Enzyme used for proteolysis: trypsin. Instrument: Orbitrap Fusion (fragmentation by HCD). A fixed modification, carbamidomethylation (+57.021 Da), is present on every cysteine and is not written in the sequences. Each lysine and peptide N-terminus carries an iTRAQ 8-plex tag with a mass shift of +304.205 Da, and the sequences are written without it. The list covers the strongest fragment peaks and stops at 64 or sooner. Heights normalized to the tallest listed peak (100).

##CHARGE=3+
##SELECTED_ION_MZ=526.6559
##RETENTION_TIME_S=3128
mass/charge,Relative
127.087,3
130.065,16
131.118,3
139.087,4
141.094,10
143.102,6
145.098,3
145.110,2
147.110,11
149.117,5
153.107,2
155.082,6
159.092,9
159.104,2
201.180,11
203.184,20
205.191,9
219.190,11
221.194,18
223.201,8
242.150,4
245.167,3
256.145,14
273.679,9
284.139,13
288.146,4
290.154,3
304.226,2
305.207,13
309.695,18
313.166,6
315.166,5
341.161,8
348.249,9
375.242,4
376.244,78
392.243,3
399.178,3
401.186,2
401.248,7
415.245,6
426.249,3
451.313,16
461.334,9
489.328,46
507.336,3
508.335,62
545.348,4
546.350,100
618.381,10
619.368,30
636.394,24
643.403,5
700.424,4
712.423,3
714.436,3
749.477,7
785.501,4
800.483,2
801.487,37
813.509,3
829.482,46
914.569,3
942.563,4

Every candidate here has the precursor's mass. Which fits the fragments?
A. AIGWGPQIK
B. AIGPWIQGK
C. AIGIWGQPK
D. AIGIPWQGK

AIGPWIQGK, candidate B. Count the b and y ions that match: 4 for A, 11 for B, 4 for C and 7 for D.

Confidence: 99%
Fragment annotation:
  546.35 b3
  376.24 b1
  508.34 y2
  489.33 b2
  829.48 b5
  801.49 a5
  619.37 y3-NH3
  636.39 y3
  451.31 y1
  256.15 int PW-CO
  284.14 int PW
  305.21 intact tag
  618.38 y3-H2O
  461.33 a2
  348.25 a1
  159.09 imm W
  749.48 y4
  155.08 int GP
  643.40 b4
  942.56 b6
  242.15 int IQ
  375.24 y4^2+
  127.09 int GP-CO
  914.57 a6